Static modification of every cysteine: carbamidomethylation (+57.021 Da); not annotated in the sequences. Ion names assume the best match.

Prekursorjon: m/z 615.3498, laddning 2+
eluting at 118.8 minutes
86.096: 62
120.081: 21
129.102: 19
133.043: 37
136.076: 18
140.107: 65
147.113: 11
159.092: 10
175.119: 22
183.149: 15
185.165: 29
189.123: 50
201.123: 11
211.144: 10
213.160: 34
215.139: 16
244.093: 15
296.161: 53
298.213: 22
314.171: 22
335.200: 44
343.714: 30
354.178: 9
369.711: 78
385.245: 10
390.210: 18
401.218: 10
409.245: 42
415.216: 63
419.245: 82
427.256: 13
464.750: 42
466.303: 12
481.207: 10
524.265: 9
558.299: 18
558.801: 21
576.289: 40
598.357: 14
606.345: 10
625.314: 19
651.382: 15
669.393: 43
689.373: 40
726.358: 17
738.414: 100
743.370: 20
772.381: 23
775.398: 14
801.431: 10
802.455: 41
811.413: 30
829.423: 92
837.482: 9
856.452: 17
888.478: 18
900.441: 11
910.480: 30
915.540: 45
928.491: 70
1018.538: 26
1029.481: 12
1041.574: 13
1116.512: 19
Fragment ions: y2+ 189.123, b2+ 298.213, b3+ 385.245, b6+ 598.357, b7+ 669.393, b7++ 335.200, b8+ 829.423, b8++ 415.216, b9+ 928.491, b9++ 464.750, b10+ 1041.574, b4-H2O+ 466.303, b7-H2O+ 651.382, b8-H2O+ 811.413, b9-H2O+ 910.480, a8+ 801.431, p-H2O++ 606.345, immonium L/I 86.096, immonium C(cam) 133.043
Call: IK(prop)SVGGACVLVA
Probability: 85%
Modified residues: propionylation on K2 | Calculated mass: 1228.6849 Da | Precursor mass error: +0.1 ppm | Explained intensity: 36% | Protein match: Large ribosomal subunit protein uL15 (RPL27A, P46776) | Protein's organism: Homo sapiens | Precursor neutral mass: 1228.685 Da

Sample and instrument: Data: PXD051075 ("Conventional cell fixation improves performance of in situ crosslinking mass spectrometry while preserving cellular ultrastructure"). Species in the dataset: Escherichia coli and Homo sapiens. Conditions of this sample: strain: A549; material: cells; treatment: 4% formaldehyde fixation; dose: 1 mM labeling reagent; time: 30 min labeling; medium: Ham's F-12K with 10% FBS. Peptides were generated by digestion with trypsin. Acquired on Orbitrap Eclipse with HCD.